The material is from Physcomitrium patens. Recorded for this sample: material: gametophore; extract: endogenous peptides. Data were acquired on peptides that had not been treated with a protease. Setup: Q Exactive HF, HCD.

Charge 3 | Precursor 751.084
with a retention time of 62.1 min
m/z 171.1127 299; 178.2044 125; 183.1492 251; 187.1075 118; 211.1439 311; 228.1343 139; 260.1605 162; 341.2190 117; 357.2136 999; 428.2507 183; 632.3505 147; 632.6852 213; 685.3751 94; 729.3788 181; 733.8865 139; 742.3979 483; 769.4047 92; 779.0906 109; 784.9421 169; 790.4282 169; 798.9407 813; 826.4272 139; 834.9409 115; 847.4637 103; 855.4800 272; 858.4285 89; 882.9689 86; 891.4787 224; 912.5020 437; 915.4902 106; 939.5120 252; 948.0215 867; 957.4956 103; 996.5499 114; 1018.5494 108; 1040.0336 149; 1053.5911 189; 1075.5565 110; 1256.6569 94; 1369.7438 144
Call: ASDNLRKETQLINIINAPLQ
Confidence: high, 90%
Not ruled out: none in contention
Chemical formula: C97H167N29O32
Intensity explained: 67%
Bond coverage: 8 of 19
Stretches of unproven order: A1-L11, L19-Q20
Annotation:
mz,ion
260.16,y(2)
357.21,y(3)
428.25,y(4)
1256.66,b(11)
1369.74,b(12)
685.38,b(12) 2+
742.40,b(13) 2+
798.94,b(14) 2+
855.48,b(15) 2+
912.50,b(16) 2+
948.02,b(17) 2+
996.55,b(18) 2+
733.89,b(13)-NH3 2+
790.43,b(14)-NH3 2+
939.51,b(17)-NH3 2+
183.15,int PL-CO
211.14,int PL
228.13,int NL
341.22,int LIN